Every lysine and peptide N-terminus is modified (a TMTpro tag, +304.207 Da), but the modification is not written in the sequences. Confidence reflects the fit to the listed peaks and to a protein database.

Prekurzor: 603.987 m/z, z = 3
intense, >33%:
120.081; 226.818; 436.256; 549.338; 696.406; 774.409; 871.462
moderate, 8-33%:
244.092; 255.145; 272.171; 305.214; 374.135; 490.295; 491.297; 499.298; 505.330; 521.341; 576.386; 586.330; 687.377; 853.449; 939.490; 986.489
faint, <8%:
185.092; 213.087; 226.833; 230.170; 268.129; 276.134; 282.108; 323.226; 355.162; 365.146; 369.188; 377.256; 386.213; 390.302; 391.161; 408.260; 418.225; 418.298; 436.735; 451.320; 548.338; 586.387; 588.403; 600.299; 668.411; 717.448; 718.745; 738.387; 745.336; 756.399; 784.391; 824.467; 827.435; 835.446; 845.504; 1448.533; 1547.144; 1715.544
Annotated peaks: 549.338 is b2; 871.462 is y8; 436.256 is b1; 774.409 is y7; 120.081 is F immonium; 696.406 is b3; 687.377 is y6; 939.490 is b5; 586.330 is y5; 272.171 is y2; 499.298 is y4; 853.449 is y8-H2O; 305.214 is tag ion; 986.489 is y9; 521.341 is a2; 255.145 is y2-NH3; 244.092 is int(QD); 408.260 is a1; 386.213 is y3; 668.411 is a3; 185.092 is int(PS); 391.161 is int(FQD); 824.467 is b4; 369.188 is y3-NH3; 756.399 is y7-H2O; 276.134 is int(FQ); 600.299 is int(PSTSLN); 213.087 is int(DP)
Candidate: MIFQDPSTSLNPR
Probability correct: 99%
Modifications: only the fixed ones; Share of listed intensity explained: 76%; Backbone bonds with an ion: 11 of 12; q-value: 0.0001; Observed mass: 1808.939 Da; Stretches of unproven order: P12-R13

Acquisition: Digestion was done with trypsin. The peptides were measured on Orbitrap Fusion Lumos.